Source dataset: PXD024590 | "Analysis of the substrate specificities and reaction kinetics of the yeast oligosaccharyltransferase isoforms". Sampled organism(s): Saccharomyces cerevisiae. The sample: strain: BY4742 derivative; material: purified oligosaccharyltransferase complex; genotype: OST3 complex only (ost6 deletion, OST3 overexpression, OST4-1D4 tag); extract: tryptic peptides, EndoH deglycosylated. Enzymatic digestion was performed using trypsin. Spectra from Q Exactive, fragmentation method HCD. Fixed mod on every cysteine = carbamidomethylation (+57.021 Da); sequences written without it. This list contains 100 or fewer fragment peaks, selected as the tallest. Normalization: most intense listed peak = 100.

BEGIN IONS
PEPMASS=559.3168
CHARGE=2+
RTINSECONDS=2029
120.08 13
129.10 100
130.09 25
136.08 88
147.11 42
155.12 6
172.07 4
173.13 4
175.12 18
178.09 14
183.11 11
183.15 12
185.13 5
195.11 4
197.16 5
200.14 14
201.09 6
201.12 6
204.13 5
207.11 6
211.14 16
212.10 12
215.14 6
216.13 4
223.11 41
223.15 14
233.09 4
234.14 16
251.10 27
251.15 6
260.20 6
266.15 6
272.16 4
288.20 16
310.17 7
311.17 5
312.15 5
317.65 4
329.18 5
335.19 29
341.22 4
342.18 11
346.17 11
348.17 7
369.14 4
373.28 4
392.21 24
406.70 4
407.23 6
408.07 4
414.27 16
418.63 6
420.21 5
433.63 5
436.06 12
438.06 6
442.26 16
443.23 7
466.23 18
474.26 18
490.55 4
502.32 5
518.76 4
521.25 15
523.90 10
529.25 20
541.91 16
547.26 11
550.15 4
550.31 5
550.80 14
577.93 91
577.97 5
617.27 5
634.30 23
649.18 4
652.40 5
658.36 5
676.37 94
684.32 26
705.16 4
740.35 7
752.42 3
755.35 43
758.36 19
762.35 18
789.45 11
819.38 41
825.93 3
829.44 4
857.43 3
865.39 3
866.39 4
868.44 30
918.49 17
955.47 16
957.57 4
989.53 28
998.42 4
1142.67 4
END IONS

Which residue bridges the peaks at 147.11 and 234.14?
Delta = 87.03; match: serine (S) (residue mass 87.03).

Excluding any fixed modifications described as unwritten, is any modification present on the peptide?
Modifications to report: none.

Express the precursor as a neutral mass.
Computed: 1116.619 Da. Method: (m/z − 1.00728) × 2.

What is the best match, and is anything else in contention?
{"KAEIPLMTSK": "confident"}

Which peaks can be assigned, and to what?
mz,ion
129.10,y1-H2O
130.09,y1-NH3
147.11,y1
183.11,b2-NH3
200.14,b2
216.13,y2-H2O
234.14,y2
311.17,b3-H2O
312.15,b3-NH3
329.18,b3
335.19,y3
342.18,internal PLM
414.27,a4
442.26,b4
443.23,internal PLMT
466.23,y4
550.31,precursor-H2O++
550.80,precursor-NH3++
652.40,b6
658.36,y6-H2O
676.37,y6
789.45,y7
918.49,y8
989.53,y9

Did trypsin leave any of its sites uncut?
Number missed: 1, directly after K1.

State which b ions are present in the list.
b2, b3, b4 and b6.

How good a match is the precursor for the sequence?
Calculated m/z: 559.3179; error: -2.0 ppm.